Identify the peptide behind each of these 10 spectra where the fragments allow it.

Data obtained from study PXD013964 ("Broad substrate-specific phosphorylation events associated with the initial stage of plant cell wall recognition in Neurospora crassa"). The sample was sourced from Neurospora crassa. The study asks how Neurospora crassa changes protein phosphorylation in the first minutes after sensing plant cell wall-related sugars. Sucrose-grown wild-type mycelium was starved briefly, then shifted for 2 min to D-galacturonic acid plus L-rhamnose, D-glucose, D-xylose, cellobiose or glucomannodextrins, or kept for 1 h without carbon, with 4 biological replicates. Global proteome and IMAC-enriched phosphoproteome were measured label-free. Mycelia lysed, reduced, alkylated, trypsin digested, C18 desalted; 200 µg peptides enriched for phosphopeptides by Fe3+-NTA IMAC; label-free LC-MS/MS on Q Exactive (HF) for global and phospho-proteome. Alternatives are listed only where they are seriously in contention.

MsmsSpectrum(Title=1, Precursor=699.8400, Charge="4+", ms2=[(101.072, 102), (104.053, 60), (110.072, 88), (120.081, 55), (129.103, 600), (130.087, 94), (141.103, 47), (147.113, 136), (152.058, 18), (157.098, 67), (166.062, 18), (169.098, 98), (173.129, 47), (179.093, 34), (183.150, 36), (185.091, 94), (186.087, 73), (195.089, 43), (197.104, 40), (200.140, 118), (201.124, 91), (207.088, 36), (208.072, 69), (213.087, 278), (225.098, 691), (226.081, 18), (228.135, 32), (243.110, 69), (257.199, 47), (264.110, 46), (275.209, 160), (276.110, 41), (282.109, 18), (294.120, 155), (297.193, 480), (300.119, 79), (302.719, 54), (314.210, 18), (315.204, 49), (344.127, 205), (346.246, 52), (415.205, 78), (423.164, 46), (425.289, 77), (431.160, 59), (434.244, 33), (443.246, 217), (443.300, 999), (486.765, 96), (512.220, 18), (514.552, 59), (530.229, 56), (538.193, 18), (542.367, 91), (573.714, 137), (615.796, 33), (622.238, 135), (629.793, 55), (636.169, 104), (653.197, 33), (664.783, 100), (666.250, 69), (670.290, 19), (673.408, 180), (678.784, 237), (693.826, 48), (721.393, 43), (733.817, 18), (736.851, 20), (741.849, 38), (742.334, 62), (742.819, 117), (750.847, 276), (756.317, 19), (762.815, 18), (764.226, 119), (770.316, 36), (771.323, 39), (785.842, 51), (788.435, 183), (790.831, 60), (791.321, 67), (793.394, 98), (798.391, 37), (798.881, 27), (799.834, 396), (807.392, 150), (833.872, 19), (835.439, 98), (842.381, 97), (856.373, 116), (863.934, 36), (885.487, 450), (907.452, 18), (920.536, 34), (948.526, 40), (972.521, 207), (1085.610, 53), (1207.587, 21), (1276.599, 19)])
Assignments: 101.072 imm Q, 104.053 imm M, 110.072 imm H, 129.103 y1-H2O+, 130.087 y1-NH3+, 141.103 int PA-CO, 147.113 y1+, 157.098 int SP-CO, 169.098 int PA, 173.129 int LS-CO, 185.091 int SP, 186.087 int QG, 197.104 a2+, 200.140 int AK, 201.124 int LS, 207.088 b2-H2O+, 213.087 int PD, 225.098 b2+, 228.135 int GGL, 243.110 int QGG, 257.199 y2-H2O+, 275.209 y2+, 282.109 int SPD-H2O, 294.120 b3-H3PO4+, 297.193 int PAK, 300.119 int SPD, 314.210 int LLS, 344.127 int PDM, 346.246 y3+, 423.164 b4-H3PO4+, 425.289 y4-H2O+, 431.160 int SPDM, 434.244 y8-H2O++, 443.246 y8++, 443.300 y4+, 486.765 y9++, 514.552 b13+++, 538.193 b5-H3PO4+, 542.367 y5+, 573.714 b9++, 622.238 b10++, 629.793 b11-H3PO4++, 636.169 b5+, 666.250 b6-H3PO4+, 673.408 y6+, 678.784 b11++, 693.826 b12-H3PO4++, 721.393 int PREPIQ, 742.819 b12++, 750.847 b14-H3PO4++, 762.815 b13-NH3++, 764.226 b6+, 771.323 b13++, 788.435 y7+, 790.831 b14-H2O++, 791.321 b14-NH3++, 799.834 b14++, 807.392 b15-H3PO4++, 856.373 b15++, 863.934 b16-H3PO4++, 885.487 y8+, 907.452 b17-H3PO4++, 972.521 y9+, 1085.610 y10+
Sequence: SHS(ph)EDQPREPIQGGLLSPDMVPAKK (0.99)
Share of listed intensity explained: 85% | Measured neutral mass: 2795.331 Da | Residues whose order the peaks leave open: S1-H2, S3-D5, P7-E9

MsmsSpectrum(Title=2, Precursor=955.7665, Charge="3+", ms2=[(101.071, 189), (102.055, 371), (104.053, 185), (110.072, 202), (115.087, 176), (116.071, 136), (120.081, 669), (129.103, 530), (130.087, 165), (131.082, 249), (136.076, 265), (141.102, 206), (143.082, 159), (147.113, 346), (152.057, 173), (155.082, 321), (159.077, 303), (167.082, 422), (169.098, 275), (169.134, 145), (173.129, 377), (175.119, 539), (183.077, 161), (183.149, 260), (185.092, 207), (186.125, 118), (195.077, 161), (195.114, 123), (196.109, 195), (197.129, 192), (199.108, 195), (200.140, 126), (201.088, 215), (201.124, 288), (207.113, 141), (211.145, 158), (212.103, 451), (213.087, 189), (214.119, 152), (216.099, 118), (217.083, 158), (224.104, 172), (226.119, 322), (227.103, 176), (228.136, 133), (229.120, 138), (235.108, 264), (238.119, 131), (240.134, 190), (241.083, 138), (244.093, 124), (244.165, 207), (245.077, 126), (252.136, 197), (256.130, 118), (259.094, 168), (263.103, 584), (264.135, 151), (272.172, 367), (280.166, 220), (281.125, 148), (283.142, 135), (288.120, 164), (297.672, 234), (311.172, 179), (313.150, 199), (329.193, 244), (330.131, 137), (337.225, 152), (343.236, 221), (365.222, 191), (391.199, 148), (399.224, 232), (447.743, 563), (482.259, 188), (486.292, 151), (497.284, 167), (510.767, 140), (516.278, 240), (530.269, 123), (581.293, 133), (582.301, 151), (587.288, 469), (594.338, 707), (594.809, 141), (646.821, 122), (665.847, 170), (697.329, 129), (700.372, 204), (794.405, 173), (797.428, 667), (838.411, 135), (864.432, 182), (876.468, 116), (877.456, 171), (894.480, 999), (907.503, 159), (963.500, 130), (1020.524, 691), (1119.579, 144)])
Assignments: 102.055 imm E, 120.081 imm F, 175.119 y1+, 235.108 a2+, 252.136 int PGP, 263.103 b2+, 272.172 y2+, 311.172 int PNV, 329.193 y3+, 365.222 int PGPL, 447.743 y9++, 482.259 y10-H3PO4++, 510.767 y11-H3PO4++, 530.269 y5+, 581.293 int PGPLSE, 587.288 y6+, 665.847 y14-H3PO4++, 700.372 y7+, 797.428 y8+, 864.432 y17++, 876.468 y9-H2O+, 877.456 y9-NH3+, 894.480 y9+, 963.500 y10-H3PO4+, 1020.524 y11-H3PO4+
Sequence: FDT(ph)PGPLSENVLSPNVGS(ph)PPLGSNGPR (0.45); else FDTPGPLSENVLS(ph)PNVGS(ph)PPLGSNGPR (0.40); else FDTPGPLS(ph)ENVLSPNVGS(ph)PPLGSNGPR (0.10)
These differ only in where the modification sits.
Measured neutral mass: 2864.278 Da

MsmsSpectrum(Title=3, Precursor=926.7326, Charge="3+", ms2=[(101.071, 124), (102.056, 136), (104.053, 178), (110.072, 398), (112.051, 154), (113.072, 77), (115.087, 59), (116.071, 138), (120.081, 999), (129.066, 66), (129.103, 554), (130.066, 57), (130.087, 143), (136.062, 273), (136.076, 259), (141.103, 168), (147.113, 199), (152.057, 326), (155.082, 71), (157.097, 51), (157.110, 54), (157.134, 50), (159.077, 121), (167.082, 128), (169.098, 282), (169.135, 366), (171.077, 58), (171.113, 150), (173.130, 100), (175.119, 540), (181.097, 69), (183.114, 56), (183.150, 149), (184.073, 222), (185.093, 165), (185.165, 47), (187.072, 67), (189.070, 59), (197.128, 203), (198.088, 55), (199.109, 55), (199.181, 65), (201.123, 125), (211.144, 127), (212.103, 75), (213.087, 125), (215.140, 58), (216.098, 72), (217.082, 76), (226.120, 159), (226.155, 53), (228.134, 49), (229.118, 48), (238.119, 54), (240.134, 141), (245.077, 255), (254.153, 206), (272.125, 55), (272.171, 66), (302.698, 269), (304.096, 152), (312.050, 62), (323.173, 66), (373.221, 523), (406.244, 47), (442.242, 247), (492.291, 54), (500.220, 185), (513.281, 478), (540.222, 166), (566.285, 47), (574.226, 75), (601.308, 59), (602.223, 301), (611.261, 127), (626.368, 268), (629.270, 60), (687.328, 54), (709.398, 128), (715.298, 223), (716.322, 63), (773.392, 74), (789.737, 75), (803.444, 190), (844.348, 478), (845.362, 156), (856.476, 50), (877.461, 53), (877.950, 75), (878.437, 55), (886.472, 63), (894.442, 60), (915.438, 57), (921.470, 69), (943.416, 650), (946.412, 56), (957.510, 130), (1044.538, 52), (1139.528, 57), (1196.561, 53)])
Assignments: -
Sequence: unidentified
Measured neutral mass: 2777.176 Da

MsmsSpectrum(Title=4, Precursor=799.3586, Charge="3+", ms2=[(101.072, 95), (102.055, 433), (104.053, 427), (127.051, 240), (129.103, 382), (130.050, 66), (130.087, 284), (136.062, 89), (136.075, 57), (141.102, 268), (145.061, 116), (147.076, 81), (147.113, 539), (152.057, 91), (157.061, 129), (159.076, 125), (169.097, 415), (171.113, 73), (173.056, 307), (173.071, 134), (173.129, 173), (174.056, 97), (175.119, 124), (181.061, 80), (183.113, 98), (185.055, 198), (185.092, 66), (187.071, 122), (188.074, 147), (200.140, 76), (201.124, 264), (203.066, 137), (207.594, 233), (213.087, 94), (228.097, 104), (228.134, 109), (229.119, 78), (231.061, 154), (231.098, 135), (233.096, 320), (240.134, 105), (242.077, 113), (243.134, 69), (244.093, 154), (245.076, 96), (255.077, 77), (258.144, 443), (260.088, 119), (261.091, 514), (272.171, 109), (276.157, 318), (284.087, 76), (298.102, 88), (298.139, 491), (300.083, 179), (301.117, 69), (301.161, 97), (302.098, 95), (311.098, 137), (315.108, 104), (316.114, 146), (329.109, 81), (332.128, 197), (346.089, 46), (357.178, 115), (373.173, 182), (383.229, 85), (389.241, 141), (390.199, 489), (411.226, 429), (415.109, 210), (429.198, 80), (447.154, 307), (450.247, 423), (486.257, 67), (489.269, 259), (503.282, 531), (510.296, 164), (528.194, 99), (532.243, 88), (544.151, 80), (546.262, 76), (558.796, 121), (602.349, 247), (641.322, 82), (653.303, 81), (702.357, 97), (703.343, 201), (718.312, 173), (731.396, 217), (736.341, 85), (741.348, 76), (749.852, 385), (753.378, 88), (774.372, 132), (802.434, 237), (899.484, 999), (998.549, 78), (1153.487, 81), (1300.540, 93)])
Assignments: 102.055 imm E, 129.103 y1-H2O+, 130.087 y1-NH3+, 145.061 a2+, 147.113 y1+, 173.056 b2+, 174.056 b2+ 13C, 242.077 b3-H2O+, 258.144 y2-H2O+, 260.088 b3+, 276.157 y2+, 298.139 int PAE, 301.161 int GSR, 329.109 b4-H2O+, 373.173 y3-NH3+, 390.199 y3+, 411.226 int PAEL, 450.247 y8++, 489.269 y4+, 510.296 int PAELV, 602.349 y5+, 718.312 b8+, 731.396 y6+, 802.434 y7+, 899.484 y8+, 998.549 y9+, 1300.540 b14-H3PO4+
Sequence: GDSSAGSRPDS(ph)ATEVPAELVNEK (0.75); else GDSSAGSRPDSAT(ph)EVPAELVNEK (0.10); else GDSS(ph)AGSRPDSATEVPAELVNEK (0.05)
These differ only in where the modification sits.
Measured neutral mass: 2395.054 Da

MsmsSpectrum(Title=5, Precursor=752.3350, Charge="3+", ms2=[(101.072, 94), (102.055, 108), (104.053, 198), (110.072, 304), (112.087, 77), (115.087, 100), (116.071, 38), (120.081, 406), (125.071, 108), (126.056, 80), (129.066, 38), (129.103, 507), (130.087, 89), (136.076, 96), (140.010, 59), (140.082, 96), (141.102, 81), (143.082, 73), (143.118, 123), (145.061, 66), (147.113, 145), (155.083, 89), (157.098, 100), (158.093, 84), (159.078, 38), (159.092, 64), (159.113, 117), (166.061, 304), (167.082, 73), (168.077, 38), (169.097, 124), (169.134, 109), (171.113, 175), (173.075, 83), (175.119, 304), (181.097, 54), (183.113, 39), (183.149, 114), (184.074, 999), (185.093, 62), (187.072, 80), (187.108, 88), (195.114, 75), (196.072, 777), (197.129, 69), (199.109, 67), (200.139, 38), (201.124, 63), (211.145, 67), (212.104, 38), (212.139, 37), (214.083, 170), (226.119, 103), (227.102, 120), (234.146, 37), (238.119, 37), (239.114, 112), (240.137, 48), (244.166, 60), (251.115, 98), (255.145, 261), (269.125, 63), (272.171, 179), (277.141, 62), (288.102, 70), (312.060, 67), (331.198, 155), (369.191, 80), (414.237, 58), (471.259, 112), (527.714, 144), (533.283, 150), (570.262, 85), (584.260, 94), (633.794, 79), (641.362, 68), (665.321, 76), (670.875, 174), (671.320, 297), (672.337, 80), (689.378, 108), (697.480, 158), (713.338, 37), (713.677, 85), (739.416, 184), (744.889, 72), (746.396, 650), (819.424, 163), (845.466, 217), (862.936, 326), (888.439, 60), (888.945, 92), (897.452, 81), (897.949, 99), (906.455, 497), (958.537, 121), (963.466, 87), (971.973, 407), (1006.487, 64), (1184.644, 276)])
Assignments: 102.055 imm E, 104.053 imm M, 110.072 imm H, 112.087 imm R-NH3, 120.081 imm F, 129.103 int VG-CO, 145.061 b2+, 157.098 int VG, 158.093 y1-NH3+, 175.119 y1+, 199.109 int PE-CO, 212.104 int NP, 214.083 b3-H3PO4+, 227.102 int PE, 255.145 y2-NH3+, 272.171 y2+, 312.060 b3+, 369.191 y3-NH3+, 471.259 y9-NH3++, 533.283 y4+, 670.875 y12++, 689.378 y6+, 746.396 y7+, 819.424 y14++, 845.466 y8+, 862.936 y15++, 897.452 y16-H2O++, 897.949 y16-NH3++, 906.455 y16++, 958.537 y9+, 963.466 y17-NH3++, 971.973 y17++, 1006.487 y18-H3PO4++, 1184.644 y11+
Sequence: GSS(ph)MSSC(cam)HRPELVGGVFNPR with an M+1 precursor (0.95)
Share of listed intensity explained: 47% | Measured neutral mass: 2253.983 Da (M+1 peak) | Residues whose order the peaks leave open: G1-S2, C7-H8, P10-E11, G15-V16, F17-N18

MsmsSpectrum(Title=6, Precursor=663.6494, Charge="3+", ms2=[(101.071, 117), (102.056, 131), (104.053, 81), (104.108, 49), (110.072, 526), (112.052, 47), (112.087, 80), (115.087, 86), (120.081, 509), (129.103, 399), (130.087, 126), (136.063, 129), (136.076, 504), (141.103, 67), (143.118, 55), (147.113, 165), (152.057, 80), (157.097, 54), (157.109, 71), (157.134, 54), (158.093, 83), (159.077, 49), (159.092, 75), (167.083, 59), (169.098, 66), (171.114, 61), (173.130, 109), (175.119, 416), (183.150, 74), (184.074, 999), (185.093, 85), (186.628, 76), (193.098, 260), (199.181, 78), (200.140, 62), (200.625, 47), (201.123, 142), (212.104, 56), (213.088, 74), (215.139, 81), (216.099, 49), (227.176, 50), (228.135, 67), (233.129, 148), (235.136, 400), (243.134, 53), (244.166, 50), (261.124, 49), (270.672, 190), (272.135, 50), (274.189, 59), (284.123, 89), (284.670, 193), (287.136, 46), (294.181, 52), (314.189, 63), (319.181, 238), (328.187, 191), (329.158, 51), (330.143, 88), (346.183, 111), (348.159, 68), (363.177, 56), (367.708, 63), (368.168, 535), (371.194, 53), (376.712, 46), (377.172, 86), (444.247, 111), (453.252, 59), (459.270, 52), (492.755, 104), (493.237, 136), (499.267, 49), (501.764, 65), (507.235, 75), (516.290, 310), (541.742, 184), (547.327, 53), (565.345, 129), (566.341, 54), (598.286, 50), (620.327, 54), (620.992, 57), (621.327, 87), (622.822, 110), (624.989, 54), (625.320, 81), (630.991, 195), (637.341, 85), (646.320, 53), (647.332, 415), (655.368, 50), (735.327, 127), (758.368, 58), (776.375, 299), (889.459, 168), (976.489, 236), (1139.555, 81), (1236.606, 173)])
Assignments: 102.056 imm E, 104.053 imm M, 112.087 imm R-NH3, 136.076 imm Y, 143.118 int GL-CO, 157.097 int SP-CO, 157.109 b2++, 158.093 y1-NH3+, 167.083 int SP-H2O, 171.114 int GL, 173.130 int SL-CO, 175.119 y1+, 185.093 int SP, 200.625 b3++, 201.123 int SL, 215.139 int LE-CO, 228.135 int GLG, 233.129 int PY-CO, 235.136 b4-H3PO4++, 243.134 int LE, 261.124 int PY, 272.135 y2-NH3+, 284.123 b4++, 284.670 b5-H3PO4++, 328.187 b6-H3PO4++, 329.158 y3-NH3+, 330.143 int SPY-H2O, 346.183 y3+, 348.159 int SPY, 368.168 b6-H2O++, 376.712 b7-H3PO4++, 377.172 b6++, 459.270 y4+, 493.237 int YSLE, 499.267 y5-NH3+, 501.764 b9-H3PO4++, 507.235 b8++, 516.290 y5+, 541.742 b9-H2O++, 598.286 b10-H2O++, 622.822 b11-H3PO4++, 630.991 precursor-H3PO4+++, 647.332 y6+, 655.368 b6-H3PO4+, 735.327 b6-H2O+, 758.368 y7-H2O+, 776.375 y7+, 889.459 y8+, 976.489 y9+, 1139.555 y10+, 1236.606 y11+
Sequence: RRSS(ph)VSPYSLEMGLGNR (0.80); else RRS(ph)SVSPYSLEMGLGNR (0.15)
These differ only in where the modification sits.
Measured neutral mass: 1987.926 Da

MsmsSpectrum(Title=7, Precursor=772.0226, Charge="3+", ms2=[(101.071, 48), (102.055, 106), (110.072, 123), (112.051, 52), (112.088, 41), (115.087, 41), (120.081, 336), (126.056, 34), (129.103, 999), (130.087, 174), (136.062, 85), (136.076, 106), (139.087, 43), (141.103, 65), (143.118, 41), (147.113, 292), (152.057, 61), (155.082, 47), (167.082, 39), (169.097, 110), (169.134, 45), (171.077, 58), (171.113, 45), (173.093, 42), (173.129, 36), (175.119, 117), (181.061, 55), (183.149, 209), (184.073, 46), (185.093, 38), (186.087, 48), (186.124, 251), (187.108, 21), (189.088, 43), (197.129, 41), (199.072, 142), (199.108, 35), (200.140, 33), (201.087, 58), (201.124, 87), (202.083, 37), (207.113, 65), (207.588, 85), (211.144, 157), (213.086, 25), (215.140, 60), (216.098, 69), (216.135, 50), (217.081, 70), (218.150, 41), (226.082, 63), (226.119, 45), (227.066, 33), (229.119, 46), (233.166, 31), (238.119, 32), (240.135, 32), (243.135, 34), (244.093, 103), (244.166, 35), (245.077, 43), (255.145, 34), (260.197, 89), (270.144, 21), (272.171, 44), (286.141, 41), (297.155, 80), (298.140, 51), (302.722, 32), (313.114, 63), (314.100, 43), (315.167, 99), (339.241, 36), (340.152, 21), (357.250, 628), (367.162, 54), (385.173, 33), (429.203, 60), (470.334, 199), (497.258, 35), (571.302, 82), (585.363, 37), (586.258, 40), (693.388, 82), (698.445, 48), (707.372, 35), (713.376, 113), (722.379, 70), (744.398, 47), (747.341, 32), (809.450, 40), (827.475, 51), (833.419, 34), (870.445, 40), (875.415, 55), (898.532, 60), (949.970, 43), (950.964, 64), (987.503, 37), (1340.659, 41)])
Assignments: 102.055 imm E, 129.103 y1-H2O+, 130.087 y1-NH3+, 147.113 y1+, 169.097 b2-NH3+, 186.124 b2+, 260.197 y2+, 297.155 b3-H2O+, 298.140 b3-NH3+, 315.167 b3+, 339.241 y3-H2O+, 357.250 y3+, 429.203 b4+, 470.334 y4+, 585.363 y5+, 698.445 y6+, 827.475 y7+, 875.415 b9+, 898.532 y8+, 950.964 y18-H3PO4++, 1340.659 y12-H3PO4+
Sequence: GKENSSGSKS(ph)EDEAELDIPLK with an M+1 precursor (0.95)
Share of listed intensity explained: 43% | Measured neutral mass: 2313.046 Da (M+1 peak) | Residues whose order the peaks leave open: G1-K2, S5-K9, S10-E13

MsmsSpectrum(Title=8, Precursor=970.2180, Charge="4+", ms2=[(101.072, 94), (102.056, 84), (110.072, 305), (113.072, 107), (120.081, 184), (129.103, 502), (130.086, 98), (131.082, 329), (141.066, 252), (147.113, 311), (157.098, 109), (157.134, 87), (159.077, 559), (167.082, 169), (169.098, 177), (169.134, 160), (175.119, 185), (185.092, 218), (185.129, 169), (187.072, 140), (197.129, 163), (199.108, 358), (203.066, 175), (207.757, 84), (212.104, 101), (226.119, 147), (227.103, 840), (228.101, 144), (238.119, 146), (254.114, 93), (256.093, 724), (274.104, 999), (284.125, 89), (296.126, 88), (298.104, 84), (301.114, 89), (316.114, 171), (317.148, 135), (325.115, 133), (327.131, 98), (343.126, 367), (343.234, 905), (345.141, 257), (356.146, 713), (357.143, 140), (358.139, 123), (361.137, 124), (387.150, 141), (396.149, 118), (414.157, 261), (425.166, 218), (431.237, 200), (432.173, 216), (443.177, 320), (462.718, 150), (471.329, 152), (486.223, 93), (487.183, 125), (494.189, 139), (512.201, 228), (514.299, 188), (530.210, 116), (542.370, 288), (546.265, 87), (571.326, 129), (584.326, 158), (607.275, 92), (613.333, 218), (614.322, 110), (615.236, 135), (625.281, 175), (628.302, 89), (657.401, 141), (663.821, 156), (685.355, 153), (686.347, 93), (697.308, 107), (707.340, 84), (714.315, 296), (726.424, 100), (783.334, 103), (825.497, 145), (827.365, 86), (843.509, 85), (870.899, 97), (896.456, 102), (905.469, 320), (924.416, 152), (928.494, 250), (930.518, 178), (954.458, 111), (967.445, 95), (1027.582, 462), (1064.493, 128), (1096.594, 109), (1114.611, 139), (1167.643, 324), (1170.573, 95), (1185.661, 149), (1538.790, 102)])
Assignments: -
Sequence: none found
Measured neutral mass: 3876.843 Da

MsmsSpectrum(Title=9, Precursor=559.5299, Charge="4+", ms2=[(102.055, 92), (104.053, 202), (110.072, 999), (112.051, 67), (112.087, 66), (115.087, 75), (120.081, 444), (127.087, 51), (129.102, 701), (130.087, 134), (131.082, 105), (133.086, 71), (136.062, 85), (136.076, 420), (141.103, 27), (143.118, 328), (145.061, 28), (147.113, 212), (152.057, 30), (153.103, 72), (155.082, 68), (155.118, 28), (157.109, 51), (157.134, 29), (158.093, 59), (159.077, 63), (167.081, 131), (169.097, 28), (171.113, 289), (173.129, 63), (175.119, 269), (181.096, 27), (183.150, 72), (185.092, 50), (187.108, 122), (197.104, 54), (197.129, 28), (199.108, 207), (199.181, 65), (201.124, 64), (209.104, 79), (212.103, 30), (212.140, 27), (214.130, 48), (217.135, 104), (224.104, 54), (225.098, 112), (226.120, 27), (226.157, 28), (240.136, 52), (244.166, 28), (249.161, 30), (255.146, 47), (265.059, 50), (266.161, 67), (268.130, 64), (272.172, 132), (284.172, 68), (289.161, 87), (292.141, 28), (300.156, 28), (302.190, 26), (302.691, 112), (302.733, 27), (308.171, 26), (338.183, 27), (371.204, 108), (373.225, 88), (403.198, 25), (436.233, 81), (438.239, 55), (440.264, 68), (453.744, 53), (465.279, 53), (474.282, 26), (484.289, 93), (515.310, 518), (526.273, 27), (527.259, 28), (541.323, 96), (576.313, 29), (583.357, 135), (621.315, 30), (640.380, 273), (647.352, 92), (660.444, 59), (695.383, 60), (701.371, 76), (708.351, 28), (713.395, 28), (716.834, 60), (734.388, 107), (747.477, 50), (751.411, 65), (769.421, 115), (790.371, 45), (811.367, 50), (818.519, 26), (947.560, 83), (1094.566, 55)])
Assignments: -
Sequence: not identified
Measured neutral mass: 2234.090 Da

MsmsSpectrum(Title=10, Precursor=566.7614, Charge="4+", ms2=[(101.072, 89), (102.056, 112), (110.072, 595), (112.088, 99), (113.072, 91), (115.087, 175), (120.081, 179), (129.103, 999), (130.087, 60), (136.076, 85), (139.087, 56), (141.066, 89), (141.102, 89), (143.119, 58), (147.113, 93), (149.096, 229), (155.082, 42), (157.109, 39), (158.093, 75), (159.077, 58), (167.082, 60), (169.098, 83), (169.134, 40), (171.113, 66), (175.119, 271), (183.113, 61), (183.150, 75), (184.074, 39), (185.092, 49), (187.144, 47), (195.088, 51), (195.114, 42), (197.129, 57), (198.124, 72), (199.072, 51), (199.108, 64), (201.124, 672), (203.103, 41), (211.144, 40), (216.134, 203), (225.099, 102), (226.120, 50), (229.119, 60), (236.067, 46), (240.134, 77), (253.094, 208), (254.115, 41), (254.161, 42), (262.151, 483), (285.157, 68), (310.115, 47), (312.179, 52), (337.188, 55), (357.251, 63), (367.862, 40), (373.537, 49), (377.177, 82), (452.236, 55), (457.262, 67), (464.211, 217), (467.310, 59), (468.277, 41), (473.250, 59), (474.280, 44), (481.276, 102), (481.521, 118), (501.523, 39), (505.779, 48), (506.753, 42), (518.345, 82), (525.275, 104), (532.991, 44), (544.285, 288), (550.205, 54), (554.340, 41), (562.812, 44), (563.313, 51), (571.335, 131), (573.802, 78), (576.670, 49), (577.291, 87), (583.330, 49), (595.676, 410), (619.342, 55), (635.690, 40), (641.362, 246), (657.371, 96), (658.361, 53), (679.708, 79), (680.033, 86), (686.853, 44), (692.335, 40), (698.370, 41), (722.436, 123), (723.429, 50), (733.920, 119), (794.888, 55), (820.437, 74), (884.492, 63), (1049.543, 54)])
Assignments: -
Sequence: unassigned
Measured neutral mass: 2263.016 Da